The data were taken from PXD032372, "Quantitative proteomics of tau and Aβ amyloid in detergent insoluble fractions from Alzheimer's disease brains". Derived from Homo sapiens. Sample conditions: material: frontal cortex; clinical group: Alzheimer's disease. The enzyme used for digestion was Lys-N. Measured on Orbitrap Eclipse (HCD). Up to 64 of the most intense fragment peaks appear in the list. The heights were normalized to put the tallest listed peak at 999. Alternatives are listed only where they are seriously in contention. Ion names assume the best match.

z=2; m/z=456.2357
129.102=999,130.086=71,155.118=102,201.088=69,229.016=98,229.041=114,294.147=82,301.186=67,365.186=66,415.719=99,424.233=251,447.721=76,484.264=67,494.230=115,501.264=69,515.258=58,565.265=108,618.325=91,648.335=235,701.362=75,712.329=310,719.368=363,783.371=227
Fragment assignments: 294.147 [y2 +M(ox)K] | 365.186 [y3 +A] | 494.230 [y4 +E] | 565.265 [y5 +A] | 712.329 [y6 +F] | 783.371 [y7 +A] | 618.325 [b6] | 129.102 [y1-H2O] | 130.086 [y1-NH3] | 301.186 [y3-CH4SO] | 501.264 [y5-CH4SO] | 648.335 [y6-CH4SO] | 719.368 [y7-CH4SO] | 701.362 [b7-CH4SO] | 447.721 [precursor-NH3++]
Best hit: KAFAEAM(ox)K (confidence 99%)
Theoretical neutral mass: 910.4582 Da
Precursor mass error: -1.5 ppm
Matched intensity: 77%
Protein match: Succinate-semialdehyde dehydrogenase, mitochondrial (ALDH5A1, P51649)
Location: 358-365
Organism: Homo sapiens
Precursor neutral mass: 910.457 Da